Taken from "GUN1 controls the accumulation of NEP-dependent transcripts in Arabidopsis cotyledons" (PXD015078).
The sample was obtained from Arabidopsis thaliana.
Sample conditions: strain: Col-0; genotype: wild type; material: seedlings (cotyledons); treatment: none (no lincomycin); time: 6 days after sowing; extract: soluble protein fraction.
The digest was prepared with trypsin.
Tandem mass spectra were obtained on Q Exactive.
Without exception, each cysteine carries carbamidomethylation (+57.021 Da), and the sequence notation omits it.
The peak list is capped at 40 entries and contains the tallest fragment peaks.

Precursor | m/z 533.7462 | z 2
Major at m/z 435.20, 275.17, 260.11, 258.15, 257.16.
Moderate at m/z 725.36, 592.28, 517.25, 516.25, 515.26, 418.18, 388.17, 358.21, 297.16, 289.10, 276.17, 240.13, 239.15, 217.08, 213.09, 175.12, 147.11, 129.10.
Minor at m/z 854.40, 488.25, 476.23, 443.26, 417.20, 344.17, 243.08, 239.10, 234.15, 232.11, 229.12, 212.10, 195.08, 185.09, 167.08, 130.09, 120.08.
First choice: [+27.9949]-SPETEHPNK
Confidence: speculative, 20%
Competing matches: S[+27.9949]PETEHPNK, speculative, 20%; other, tentative, 60%
Positional isomers that this scan does not fully resolve.
Precursor neutral mass: 1065.478 Da
Matched peaks under the best match: {"y1-H2O": 129.10, "y3": 358.21, "y1": 147.11, "y6": 725.36, "b2": 213.09, "a2": 185.09, "y1-NH3": 130.09, "y7": 854.40, "b2-H2O": 195.08, "y8²⁺": 476.23}